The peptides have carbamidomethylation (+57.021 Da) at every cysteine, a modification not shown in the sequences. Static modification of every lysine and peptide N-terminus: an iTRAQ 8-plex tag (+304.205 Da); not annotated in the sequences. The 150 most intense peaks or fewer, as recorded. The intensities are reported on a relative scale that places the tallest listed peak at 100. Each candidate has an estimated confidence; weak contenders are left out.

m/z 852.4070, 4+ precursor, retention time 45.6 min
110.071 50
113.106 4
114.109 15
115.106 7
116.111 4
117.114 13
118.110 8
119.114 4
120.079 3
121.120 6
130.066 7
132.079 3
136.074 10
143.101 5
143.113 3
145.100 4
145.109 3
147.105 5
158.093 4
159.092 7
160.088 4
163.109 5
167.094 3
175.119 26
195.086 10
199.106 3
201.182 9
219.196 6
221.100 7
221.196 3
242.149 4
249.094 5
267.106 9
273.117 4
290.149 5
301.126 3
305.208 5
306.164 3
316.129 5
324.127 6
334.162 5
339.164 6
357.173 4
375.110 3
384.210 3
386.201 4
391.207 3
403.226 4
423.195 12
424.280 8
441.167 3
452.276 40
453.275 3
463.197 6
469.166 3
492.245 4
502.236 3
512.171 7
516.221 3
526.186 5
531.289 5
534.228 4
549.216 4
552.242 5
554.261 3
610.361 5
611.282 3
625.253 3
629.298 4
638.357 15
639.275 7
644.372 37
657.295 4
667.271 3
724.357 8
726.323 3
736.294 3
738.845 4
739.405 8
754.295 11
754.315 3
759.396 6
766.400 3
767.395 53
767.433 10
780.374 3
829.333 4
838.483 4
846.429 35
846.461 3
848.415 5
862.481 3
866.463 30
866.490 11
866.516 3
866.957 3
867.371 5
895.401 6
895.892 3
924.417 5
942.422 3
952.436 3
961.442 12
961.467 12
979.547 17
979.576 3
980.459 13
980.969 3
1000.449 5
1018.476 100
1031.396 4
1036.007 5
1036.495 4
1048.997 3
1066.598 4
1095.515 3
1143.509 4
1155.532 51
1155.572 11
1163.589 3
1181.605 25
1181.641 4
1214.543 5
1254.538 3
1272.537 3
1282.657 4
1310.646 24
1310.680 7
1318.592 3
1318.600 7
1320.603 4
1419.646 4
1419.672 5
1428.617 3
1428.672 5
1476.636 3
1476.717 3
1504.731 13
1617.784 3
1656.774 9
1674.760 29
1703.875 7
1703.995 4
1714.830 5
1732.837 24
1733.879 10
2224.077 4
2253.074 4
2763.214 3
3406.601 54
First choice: FWEVISDEHGIDPTGTYHGDSDLQLDR [near certain]
Modified residues: only the fixed ones
Formula: C143[13C]7H220N39[15N]O51
Calculated mass: 3405.6056 Da
Precursor error: -2.0 ppm
Share of listed intensity explained: 72%
Backbone bonds with an ion: 25 of 26
Protein match: Tubulin beta-5 chain (Tubb5, P99024)
Protein positions: 20-46
Neutral mass: 3405.599 Da
Residues the ladder does not order: P13-T14
Annotated peaks: {"110.071": "imm. H", "113.106": "reporter ion", "114.109": "reporter ion", "115.106": "reporter ion", "116.111": "reporter ion", "117.114": "reporter ion", "118.110": "reporter ion", "119.114": "reporter ion", "121.120": "reporter ion", "136.074": "imm. Y", "158.093": "y1-17", "159.092": "imm. W", "167.094": "internal HG-28", "175.119": "y1", "195.086": "internal HG", "199.106": "internal PT", "242.149": "internal LQ", "267.106": "internal EH", "273.117": "y2-17", "290.149": "y2", "301.126": "internal YH", "316.129": "internal WE", "324.127": "internal EHG", "357.173": "internal DLQ", "386.201": "y3-17", "403.226": "y3", "423.195": "internal HGID", "424.280": "a1", "452.276": "b1", "469.166": "internal SDEH", "531.289": "y4", "610.361": "a2", "638.357": "b2", "644.372": "y5", "657.295": "internal PTGTYH", "724.357": "b9^2", "738.845": "y13^2", "739.405": "a3", "759.396": "y6", "767.395": "b3", "846.429": "y7", "866.463": "b4", "895.401": "y16^2", "961.467": "y8", "979.547": "b5", "980.459": "y18^2", "980.969": "y18^2 13C", "1000.449": "y9-18", "1018.476": "y9", "1036.007": "b16-18^2", "1048.997": "y19^2", "1066.598": "b6", "1155.532": "y10", "1163.589": "b7-18", "1181.605": "b7", "1214.543": "y22^2", "1282.657": "a8", "1310.646": "b8", "1318.600": "y11", "1320.603": "y24^2", "1419.646": "y12", "1476.636": "y13", "1504.731": "b10", "1617.784": "b11", "1656.774": "y15-18", "1674.760": "y15", "1714.830": "b12-18", "1732.837": "b12", "2763.214": "b22", "3406.601": "parent"}

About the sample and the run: Sample origin: Mus musculus. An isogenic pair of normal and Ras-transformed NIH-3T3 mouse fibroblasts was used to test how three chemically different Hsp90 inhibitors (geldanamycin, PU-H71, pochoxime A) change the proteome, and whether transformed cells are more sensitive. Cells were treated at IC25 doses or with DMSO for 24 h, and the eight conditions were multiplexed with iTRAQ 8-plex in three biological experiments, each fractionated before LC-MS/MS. Sample conditions: material: cultured fibroblast cells; time: 24 h treatment; medium: DMEM with 10% fetal bovine serum; mixed in run: normal NIH-3T3 and Ras-transformed NIH-3T3 cells treated with vehicle (DMSO), geldanamycin, PU-H71 or pochoxime A. The peptides result from digestion with trypsin. What were the spectra measured on? TripleTOF 5600.